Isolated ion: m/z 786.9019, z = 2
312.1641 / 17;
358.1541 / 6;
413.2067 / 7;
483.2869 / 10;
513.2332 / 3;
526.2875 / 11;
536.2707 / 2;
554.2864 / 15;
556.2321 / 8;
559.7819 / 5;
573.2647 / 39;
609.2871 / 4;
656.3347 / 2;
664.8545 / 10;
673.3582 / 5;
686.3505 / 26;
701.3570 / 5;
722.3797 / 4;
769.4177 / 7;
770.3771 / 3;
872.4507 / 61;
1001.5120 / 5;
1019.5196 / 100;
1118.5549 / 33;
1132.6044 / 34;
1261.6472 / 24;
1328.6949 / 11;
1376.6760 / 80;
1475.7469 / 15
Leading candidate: PVDELFSVIPEDGR (confidence 0.99)
Elemental formula: C70H109N17O24 | Error: +3.9 ppm | Matched intensity: 77% | Precursor neutral mass: 1571.789 Da
Fragment annotation:
526.2875  a5
536.2707  b5-H2O
554.2864  b5
573.2647  y5
673.3582  a6
686.3505  y6
701.3570  b6
770.3771  b7-H2O
872.4507  y8
1001.5120  y9-H2O
1019.5196  y9
1132.6044  y10
1261.6472  y11
1376.6760  y12
1475.7469  y13

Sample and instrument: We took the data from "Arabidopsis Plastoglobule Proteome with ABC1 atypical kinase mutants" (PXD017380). Sampled organism(s): Arabidopsis thaliana. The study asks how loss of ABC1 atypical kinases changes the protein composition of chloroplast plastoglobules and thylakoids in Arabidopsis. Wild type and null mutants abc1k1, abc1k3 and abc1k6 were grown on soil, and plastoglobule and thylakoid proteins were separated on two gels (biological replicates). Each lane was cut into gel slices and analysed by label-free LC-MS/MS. Sample conditions: strain: Col-0; time: 2.5 weeks growth; medium: soil, 16 hour photoperiod. Protein cleavage by trypsin. MS instrument: Q Exactive.